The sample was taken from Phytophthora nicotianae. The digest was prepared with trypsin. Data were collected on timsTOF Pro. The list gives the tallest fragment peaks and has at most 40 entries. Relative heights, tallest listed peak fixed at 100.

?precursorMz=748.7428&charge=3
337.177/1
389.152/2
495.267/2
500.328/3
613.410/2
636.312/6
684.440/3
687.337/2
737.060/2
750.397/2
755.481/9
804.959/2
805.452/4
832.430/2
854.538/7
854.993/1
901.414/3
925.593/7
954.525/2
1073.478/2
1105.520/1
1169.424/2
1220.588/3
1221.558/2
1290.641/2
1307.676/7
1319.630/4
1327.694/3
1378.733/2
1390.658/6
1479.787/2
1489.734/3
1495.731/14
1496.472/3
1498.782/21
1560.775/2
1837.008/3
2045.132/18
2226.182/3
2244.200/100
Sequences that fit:
1. AQHAEVPVSADDVAVAAIKPQK - 99%
PTMs: none; Molecular formula: C98H162N28O32; Precursor mass error: +6.9 ppm; Explained intensity: 69%; Bonds covered: 12 of 21; Source protein: Uncharacterized protein (AM587_10017260, W2L534); Species: Phytophthora nicotianae; Order taken from the database: A1-Q2, E5-V6, P7-V8, S9-D11, D12-V13, K19-K22
Identified fragments: 500.328 = y4, 613.410 = y5, 636.312 = b6, 684.440 = y6, 755.481 = y7, 804.959 = y16++, 832.430 = b8, 854.538 = y8, 925.593 = y9, 954.525 = y19++, 1105.520 = b11, 1319.630 = b13, 1390.658 = b14, 1489.734 = b15, 1560.775 = b16, 1837.008 = y18, 2045.132 = y20, 2244.200 = precursor